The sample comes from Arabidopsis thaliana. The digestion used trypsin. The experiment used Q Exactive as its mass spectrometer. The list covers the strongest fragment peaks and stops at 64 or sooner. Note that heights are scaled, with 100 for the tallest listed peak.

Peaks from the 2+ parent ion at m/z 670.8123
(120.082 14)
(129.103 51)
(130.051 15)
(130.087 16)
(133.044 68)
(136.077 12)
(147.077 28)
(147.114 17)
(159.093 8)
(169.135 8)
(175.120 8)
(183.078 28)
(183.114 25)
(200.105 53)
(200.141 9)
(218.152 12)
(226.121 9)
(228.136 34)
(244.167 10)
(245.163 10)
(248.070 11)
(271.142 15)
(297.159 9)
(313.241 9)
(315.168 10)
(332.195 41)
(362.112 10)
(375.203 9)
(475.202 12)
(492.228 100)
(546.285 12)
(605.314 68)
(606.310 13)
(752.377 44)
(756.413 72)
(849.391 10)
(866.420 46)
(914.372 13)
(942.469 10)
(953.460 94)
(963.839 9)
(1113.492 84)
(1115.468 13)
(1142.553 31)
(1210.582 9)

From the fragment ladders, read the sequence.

Given a precursor m/z of 670.8123 and a charge of 2+, the neutral mass equals 1339.610 Da.

In the y series, reading runs from the C-terminus and begins at water plus a proton (19.018):
y1 147.114: +128.096 = K
y2 218.152: +71.038 = A
y3 332.195: +114.043 = N
y4 492.228: +160.033 = C(+57.02)
y5 605.314: +113.086 = L/I
y6 752.377: +147.063 = F
y7 866.420: +114.043 = N
y8 953.460: +87.040 = S
y9 1113.492: +160.032 = C(+57.02)
Taking the last y ion from MH+ leaves 227.13 = possibly A + R, or L/I + N, or Q + V (order not shown)

The b series is read from the N-terminus and starts from a proton (1.007):
b 228.136: +227.129 = possibly A + R, or L/I + N, or Q + V (order not shown)
b 475.202: +247.066 = possibly C(+57.02) + S (order not shown)
b 849.391: +374.189 = a stretch of undetermined residues

Reading, N- to C-terminus: {227.129}C[Carbamidomethyl]SNFLC[Carbamidomethyl]NAK (unresolved stretches are given as masses). L stands for leucine or isoleucine, which have the same mass.

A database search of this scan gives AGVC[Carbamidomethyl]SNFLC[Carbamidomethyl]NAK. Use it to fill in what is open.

AGV weighs 227.127, for the gap of 227.129.
Its calculated mass is 1339.601 Da, and the precursor gives 1339.610.

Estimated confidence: 99%
Annotated peaks:
120.082 → Imm-F
129.103 → y1-H2O
130.087 → y1-NH3
133.044 → Imm-C(cam)
147.114 → y1
200.141 → a3
218.152 → y2
228.136 → b3
248.070 → int(C[Carbamidomethyl]S)
315.168 → y3-NH3
332.195 → y3
375.203 → int(NFL)
475.202 → b5
492.228 → y4
605.314 → y5
752.377 → y6
849.391 → b8
866.420 → y7
953.460 → y8
1113.492 → y9